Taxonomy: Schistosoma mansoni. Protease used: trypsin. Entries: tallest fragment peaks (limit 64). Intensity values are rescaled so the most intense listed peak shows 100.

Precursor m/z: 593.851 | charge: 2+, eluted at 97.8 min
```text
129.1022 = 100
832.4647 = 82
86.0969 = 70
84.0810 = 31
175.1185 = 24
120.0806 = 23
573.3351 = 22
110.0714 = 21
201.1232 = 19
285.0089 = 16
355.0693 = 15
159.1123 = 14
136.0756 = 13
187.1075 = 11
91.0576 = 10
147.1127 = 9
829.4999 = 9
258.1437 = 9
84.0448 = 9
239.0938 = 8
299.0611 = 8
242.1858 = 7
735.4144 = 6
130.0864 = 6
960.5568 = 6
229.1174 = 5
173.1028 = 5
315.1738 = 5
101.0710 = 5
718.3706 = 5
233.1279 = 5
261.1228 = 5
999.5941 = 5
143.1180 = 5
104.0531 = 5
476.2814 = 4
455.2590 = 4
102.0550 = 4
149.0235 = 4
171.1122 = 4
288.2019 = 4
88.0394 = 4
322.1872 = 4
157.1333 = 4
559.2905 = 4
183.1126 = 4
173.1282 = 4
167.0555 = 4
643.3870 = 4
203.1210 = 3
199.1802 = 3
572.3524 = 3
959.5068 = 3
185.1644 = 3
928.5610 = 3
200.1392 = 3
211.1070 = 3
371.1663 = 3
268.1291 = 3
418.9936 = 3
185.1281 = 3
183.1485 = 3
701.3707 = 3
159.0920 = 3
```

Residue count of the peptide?
Residues: 10.

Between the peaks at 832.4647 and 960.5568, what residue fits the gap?
The step is 128.0921; lysine (K) has residue mass 128.0950 and matches it.

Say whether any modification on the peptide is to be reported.
Yes, acetylation on the N-terminus.

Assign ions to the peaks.
175.1185 -> y1 +R, 572.3524 -> y5, 735.4144 -> y6 +Y, 832.4647 -> y7 +P, 960.5568 -> y8 +K, 84.0810 -> K-NH3 immonium, 86.0969 -> L/I immonium, 136.0756 -> Y immonium

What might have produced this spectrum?
1. [Acetyl]-ALKPYLNAVR (0.98)

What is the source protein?
Actin-related protein 2/3 complex subunit 4 (A0A5K4FDI4), residues 2 to 11.

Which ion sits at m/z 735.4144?
m/z 735.4144 represents y6, namely the last 6 residues (YLNAVR), charge 1+.

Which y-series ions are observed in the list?
y1, y5, y6, y7 and y8.